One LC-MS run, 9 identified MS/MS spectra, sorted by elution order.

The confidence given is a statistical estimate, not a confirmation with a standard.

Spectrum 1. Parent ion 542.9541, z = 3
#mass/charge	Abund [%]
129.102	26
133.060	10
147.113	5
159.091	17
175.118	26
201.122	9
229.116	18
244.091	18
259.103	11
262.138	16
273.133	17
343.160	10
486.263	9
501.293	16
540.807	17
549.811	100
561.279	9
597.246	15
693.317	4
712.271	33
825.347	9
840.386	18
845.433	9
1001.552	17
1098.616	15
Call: LDNWPPASLKKDDK, strong
Chemical formula: C73H115N19O23; Intensity explained: 59%; Protein match: DNA-directed RNA polymerase subunit alpha (rpoA, Q88QL1); Order not shown by the fragments: L1-D2, P6-D12
Ions assigned:
y1-H2O 129.10
y1 147.11
Imm-W 159.09
a2 201.12
b2 229.12
y2 262.14
b3 343.16
y9²⁺ 501.29
y10-H2O²⁺ 540.81
y10²⁺ 549.81
y9 1001.55
y10 1098.62

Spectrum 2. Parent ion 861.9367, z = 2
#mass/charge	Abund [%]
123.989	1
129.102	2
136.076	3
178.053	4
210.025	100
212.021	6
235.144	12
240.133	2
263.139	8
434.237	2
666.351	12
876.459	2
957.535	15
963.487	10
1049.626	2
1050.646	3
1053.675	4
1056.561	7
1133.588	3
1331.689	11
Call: YVEPTGLSTQNVSTAR, strong
Chemical formula: C73H119N21O27; Intensity explained: 31%; Protein match: Periplasmic murein D-alanyl-D-alanine endopeptidase (pbpG, Q88GD0); Order not shown by the fragments: Y1-V2, P4-T5, G6-L7, T9-V12, S13-R16
Ions assigned:
Imm-Y 136.08
a2 235.14
b2 263.14
y4 434.24
y13²⁺ 666.35
y8 876.46
y9 963.49
y11 1133.59
y13 1331.69

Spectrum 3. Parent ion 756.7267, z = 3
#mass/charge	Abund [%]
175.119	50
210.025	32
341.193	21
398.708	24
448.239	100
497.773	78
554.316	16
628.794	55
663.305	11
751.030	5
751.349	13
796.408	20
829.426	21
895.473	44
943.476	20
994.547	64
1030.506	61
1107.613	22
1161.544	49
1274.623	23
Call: GQARPGTQVVIMSNGGFGGLHGK, strong
Chemical formula: C97H158N32O29S; Intensity explained: 77%; Protein match: UDP-N-acetylmuramate--L-alanyl-gamma-D-glutamyl-meso-2,6-diaminoheptandioate ligase (mpl, Q88QE7); Order not shown by the fragments: G1-Q8, G15-L20, H21-K23
Ions assigned:
y3 341.19
b8²⁺ 398.71
b9²⁺ 448.24
b10²⁺ 497.77
b11²⁺ 554.32
b8 796.41
y9 829.43
b9 895.47
y10 943.48
b10 994.55
y11 1030.51
b11 1107.61
y12 1161.54
y13 1274.62

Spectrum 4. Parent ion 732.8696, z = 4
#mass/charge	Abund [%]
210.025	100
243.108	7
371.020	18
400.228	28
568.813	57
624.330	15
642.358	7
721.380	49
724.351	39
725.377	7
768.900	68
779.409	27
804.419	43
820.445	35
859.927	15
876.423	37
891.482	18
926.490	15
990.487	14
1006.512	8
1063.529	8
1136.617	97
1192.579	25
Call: VAVHWQVADGEQASANQPLFHLEGPAR isolated at M+1, strong
Chemical formula: C130H195N39O39; Intensity explained: 72%; Order not shown by the fragments: V1-Q6, A15-Q17, P18-L19, L22-E23, G24-R27
Ions assigned:
internal NQ 243.11
y4 400.23
y10²⁺ 568.81
y11-NH3²⁺ 624.33
y6 642.36
b6 721.38
y13²⁺ 725.38
y14²⁺ 768.90
y7 779.41
y15²⁺ 804.42
b7 820.45
y16-NH3²⁺ 859.93
b8 891.48
y8 926.49
b9 1006.51
b10 1063.53
y10 1136.62
b11 1192.58

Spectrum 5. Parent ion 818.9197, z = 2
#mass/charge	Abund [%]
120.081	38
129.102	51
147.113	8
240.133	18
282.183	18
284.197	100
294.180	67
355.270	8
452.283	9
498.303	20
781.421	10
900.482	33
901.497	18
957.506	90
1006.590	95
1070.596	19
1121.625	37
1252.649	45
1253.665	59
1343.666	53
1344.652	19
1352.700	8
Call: LRLDAPDVNFSDFK, strong
Chemical formula: C74H113N19O23; Intensity explained: 30%; Protein match: DNA polymerase III subunit alpha (dnaEA, Q88MG5); Order not shown by the fragments: L1-D4, A5-D7, V8-D12
Ions assigned:
Imm-F 120.08
y1-H2O 129.10
y1 147.11
y2 294.18
b4 498.30
b7 781.42
b12 1343.67
Another precursor seems to contribute: APAIVILGPGSLATAQR [z=2] - b3 240.13, b5 452.28, y10 957.51, y11 1070.60

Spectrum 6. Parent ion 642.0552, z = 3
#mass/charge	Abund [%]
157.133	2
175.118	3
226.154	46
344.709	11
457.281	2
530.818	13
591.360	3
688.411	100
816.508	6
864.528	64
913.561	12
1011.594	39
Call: ALIRPVVDFPKPGVIFR, strong
Chemical formula: C93H150N24O20; Intensity explained: 100%; Protein match: Adenine phosphoribosyltransferase (apt, Q88F33); Order not shown by the fragments: A1-D8, G13-F16
Ions assigned:
a2 157.13
y1 175.12
internal PK 226.15
y6²⁺ 344.71
y8²⁺ 457.28
y9²⁺ 530.82
y5 591.36
y6 688.41
y7 816.51
b8 864.53
y8 913.56
b9 1011.59

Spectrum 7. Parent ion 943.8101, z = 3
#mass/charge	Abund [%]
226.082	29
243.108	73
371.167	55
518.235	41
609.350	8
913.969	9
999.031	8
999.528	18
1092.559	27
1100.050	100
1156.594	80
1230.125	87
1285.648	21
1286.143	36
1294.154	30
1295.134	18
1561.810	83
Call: NQQFISDAVAGHPELDLQAWSPLHR, strong
Chemical formula: C126H189N37O38; Intensity explained: 90%; Protein match: Bifunctional glutamine synthetase adenylyltransferase/adenylyl-removing enzyme (glnE, Q88QZ4); Order not shown by the fragments: N1-Q2, S6-V9, A10-H12, P13-W20, S21-R25
Ions assigned:
b2-NH3 226.08
b2 243.11
b3 371.17
b4 518.24
y5 609.35
y16²⁺ 913.97
y20²⁺ 1100.05
y21²⁺ 1156.59
y22²⁺ 1230.13
y23-NH3²⁺ 1285.65
y23-NH3²⁺ iso1 1286.14
y23²⁺ 1294.15
y13 1561.81

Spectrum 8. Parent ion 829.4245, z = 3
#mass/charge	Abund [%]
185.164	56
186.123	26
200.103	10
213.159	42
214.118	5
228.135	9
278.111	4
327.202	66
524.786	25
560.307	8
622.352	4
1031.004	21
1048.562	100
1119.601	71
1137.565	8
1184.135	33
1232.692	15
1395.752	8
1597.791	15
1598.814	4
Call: VLNVYNWSDYIAPDTIAKFEK, strong
Chemical formula: C117H172N26O34; Intensity explained: 91%; Protein match: Spermidine/putrescine ABC transporter-periplasmic subunit (spuD, Q88CJ9); Order not shown by the fragments: V1-L2, Y5-W7, S8-D9, P13-I16, A17-K21
Ions assigned:
a2 185.16
internal NV-CO 186.12
b2 213.16
internal NV 214.12
internal LN 228.14
internal YN 278.11
b3 327.20
y9²⁺ 524.79
y10²⁺ 560.31
y5 622.35
y17²⁺ 1031.00
y9 1048.56
y10 1119.60
y19²⁺ 1137.57
y11 1232.69
y12 1395.75
y14 1597.79

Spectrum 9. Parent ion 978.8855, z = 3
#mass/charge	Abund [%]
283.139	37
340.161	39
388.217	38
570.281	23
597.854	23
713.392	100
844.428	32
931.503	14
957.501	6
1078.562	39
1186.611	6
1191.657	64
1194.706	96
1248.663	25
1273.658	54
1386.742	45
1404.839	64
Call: LHPQVDLQFIGPGQPIPAADLIILPGSK, strong
Chemical formula: C137H220N34O37; Intensity explained: 62%; Protein match: Cobyric acid synthase (cobQ, Q88M97); Order not shown by the fragments: L1-Q8, P12-Q14, P15-I16, P17-L24, P25-K28
Ions assigned:
internal PGQ 283.14
internal GPGQ 340.16
y4 388.22
y12²⁺ 597.85
b8 931.50
b9 1078.56
b10 1191.66
y12 1194.71
b11 1248.66
y14 1404.84

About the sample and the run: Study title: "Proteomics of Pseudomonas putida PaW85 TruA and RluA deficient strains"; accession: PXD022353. Taxon: Pseudomonas putida KT2440. Sample details: strain: PaW85 (KT2440 isogenic); material: whole cells; genotype: wild type; medium: M9 glucose + casamino acids; time: mid-log phase. The digesting enzyme was trypsin. Recorded on LTQ Orbitrap XL.